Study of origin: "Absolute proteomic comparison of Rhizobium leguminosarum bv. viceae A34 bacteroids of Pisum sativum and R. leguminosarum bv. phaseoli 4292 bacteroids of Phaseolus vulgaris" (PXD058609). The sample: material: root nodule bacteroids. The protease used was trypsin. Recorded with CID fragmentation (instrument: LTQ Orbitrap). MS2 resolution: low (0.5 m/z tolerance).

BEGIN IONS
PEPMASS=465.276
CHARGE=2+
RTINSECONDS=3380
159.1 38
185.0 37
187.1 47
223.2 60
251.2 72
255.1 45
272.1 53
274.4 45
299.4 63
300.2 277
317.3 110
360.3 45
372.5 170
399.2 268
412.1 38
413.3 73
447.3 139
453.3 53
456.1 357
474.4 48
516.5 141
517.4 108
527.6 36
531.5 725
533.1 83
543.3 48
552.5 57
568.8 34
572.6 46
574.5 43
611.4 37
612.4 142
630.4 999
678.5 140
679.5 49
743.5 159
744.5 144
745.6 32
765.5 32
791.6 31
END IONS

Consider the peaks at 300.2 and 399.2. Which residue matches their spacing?
The gap amounts to 99.0; the matching residue is valine (V) at residue mass 99.1.

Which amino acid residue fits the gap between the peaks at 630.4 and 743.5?
The residue matching the gap of 113.1 is leucine or isoleucine (L/I), residue mass 113.1.

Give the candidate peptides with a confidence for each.
DAIVGSIVR
Probability correct: 99%
Close rivals: none found

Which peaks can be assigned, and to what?
159.1 a(2); 187.1 b(2); 272.1 a(3); 274.4 y(2); 300.2 b(3); 372.5 y(7)++; 399.2 b(4); 474.4 y(4); 531.5 y(5); 543.3 b(6); 612.4 y(6)-H2O; 630.4 y(6); 743.5 y(7)

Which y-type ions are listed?
y2, y4, y5, y6 and y7.

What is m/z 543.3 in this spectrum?
The identity of the m/z 543.3 peak is b(6): the first 6 residues (DAIVGS), charge 1+.

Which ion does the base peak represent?
m/z 630.4 is y(6): the last 6 residues (VGSIVR), charge 1+.

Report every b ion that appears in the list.
b2, b3, b4 and b6.